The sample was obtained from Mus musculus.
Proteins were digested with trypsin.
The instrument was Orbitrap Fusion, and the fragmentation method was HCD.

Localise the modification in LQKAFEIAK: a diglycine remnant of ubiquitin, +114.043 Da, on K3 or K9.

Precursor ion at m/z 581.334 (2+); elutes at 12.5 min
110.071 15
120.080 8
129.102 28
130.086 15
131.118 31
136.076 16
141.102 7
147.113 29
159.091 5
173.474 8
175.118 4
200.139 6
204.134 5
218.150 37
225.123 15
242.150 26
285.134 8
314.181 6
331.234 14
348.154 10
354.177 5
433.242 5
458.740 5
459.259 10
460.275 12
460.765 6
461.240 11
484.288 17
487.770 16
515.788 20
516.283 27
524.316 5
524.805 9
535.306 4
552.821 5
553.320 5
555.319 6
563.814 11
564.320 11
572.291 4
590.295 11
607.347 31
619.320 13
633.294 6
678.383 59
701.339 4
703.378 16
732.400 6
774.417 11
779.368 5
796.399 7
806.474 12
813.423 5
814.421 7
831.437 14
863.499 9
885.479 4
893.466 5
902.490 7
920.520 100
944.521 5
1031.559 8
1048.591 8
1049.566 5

The peptide is LQK[+114.0429]AFEIAK, with the modification on K3. K3, not K9, is consistent with y2 at 218.150, y5 at 607.347 and y6 at 678.383.

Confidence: confident
Interpreted peaks: immonium F 120.080 | y1-H2O 129.102 | y1-NH3 130.086 | y1 147.113 | y2-H2O 200.139 | y2 218.150 | b2-NH3 225.123 | b2 242.150 | internal K[+114.0429]A 314.181 | y3 331.234 | internal AFE 348.154 | y4 460.275 | y7++ 460.765 | internal AFEI 461.240 | b3 484.288 | y8-H2O++ 515.788 | y8-NH3++ 516.283 | b4 555.319 | internal K[+114.0429]AFE 590.295 | y5 607.347 | y6 678.383 | b6-H2O 813.423 | b6 831.437 | y7 920.520 | b7 944.521 | y8-NH3 1031.559